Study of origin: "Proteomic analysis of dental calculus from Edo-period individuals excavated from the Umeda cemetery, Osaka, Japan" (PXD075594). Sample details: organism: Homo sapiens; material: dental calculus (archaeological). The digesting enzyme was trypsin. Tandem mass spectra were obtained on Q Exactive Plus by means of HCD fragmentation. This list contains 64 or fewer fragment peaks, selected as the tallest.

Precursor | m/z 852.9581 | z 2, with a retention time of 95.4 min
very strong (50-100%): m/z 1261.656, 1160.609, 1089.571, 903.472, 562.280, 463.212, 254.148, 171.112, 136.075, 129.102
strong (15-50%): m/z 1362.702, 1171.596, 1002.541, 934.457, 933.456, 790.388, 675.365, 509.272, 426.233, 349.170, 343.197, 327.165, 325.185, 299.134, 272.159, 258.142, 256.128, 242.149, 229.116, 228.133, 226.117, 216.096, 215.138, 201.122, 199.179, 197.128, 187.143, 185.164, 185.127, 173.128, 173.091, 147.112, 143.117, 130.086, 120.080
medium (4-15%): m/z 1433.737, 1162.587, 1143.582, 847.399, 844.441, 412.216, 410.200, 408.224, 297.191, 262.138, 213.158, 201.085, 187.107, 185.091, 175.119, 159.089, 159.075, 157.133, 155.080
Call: VATATTASVLDIVNSDK (prob. 99%)
PTMs: none; Elemental formula: C72H125N19O28; Calculated mass: 1703.8941 Da; Precursor mass error: +4.4 ppm; Matched intensity: 68%; Backbone bonds with an ion: 15 of 16; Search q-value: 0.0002; Stretches of unproven order: V1-A2
Peaks accounted for: 129.102 [y1-H2O+], 130.086 [y1-NH3+], 143.117 [a2+], 147.112 [y1+], 155.080 [int. AT-H2O], 159.075 [int. AS], 171.112 [b2+], 173.091 [int. AT], 185.164 [int. VL-CO], 187.107 [int. SV], 201.122 [int. LD-CO], 213.158 [int. VL], 229.116 [int. LD], 254.148 [b3-H2O+], 258.142 [int. ASV], 262.138 [y2+], 272.159 [b3+], 325.185 [b4-H2O+], 343.197 [b4+], 349.170 [y3+], 426.233 [b5-H2O+], 463.212 [y4+], 562.280 [y5+], 675.365 [y6+], 790.388 [y7+], 844.441 [p-NH3++], 903.472 [y8+], 1002.541 [y9+], 1089.571 [y10+], 1143.582 [y11-NH3+], 1160.609 [y11+], 1261.656 [y12+], 1362.702 [y13+], 1433.737 [y14+]